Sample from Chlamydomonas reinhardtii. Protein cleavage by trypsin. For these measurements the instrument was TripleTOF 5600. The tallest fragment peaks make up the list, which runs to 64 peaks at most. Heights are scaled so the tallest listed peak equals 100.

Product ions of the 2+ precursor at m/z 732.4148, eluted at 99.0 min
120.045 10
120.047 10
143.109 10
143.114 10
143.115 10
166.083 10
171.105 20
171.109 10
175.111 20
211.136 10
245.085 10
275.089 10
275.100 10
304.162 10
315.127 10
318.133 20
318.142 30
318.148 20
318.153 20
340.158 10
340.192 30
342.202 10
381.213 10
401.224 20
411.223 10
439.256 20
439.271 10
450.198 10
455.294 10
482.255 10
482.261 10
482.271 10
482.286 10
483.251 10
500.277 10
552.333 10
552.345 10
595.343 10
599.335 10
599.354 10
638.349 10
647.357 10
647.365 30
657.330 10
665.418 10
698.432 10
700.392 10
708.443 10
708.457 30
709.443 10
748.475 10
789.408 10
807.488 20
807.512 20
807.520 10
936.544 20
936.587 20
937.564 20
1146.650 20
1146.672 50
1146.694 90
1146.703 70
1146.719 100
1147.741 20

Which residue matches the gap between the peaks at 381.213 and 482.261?
The residue matching the gap of 101.048 is threonine (T), residue mass 101.048.

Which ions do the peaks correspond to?
381.213,y(3) +SFK
482.261,y(4) +T
595.343,y(5) +L
807.488,y(7) +VL
936.544,y(8) +E
1146.672,y(10) +PL
647.357,y(11)++ +M(+15.99)
318.148,b(3) +AVM(+15.99)
657.330,b(6) +PLE
638.349,y(11)-H2O++

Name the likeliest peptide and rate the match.
AVM(+15.99)PLEVLLTSFK (99%)